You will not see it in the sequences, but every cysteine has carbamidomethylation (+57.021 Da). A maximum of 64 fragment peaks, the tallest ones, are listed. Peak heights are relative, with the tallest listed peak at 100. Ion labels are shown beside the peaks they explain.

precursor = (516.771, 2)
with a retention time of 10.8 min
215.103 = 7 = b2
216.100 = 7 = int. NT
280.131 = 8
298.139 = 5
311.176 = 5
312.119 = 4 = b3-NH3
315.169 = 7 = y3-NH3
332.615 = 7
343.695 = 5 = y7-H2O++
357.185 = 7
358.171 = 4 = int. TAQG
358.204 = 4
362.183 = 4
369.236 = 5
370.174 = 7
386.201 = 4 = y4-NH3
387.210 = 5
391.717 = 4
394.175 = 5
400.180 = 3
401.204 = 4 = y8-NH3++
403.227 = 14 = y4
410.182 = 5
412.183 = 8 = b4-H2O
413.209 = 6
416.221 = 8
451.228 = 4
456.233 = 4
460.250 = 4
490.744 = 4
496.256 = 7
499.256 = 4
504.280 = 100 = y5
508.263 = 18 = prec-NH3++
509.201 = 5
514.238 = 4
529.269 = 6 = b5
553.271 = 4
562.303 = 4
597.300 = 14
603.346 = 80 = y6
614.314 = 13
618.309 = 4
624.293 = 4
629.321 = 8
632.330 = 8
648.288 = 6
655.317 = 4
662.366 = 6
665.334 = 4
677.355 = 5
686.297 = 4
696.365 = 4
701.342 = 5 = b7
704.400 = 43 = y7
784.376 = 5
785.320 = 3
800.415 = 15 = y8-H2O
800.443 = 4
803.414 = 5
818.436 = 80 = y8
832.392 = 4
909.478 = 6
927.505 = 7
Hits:
1. DVNTVTAQGK, probability 99%
Calculated mass: 1031.5247 Da; Backbone bonds with an ion: 6 of 9; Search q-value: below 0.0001; Neutral mass: 1031.527 Da

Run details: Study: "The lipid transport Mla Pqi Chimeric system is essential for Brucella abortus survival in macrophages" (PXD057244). Sample source (organism): Brucella abortus. The sample: material: cell lysate; extract: Strep-tag affinity pull-down of MpcA (MagStrep XT beads). The digestion used trypsin. The spectra were recorded on timsTOF Pro.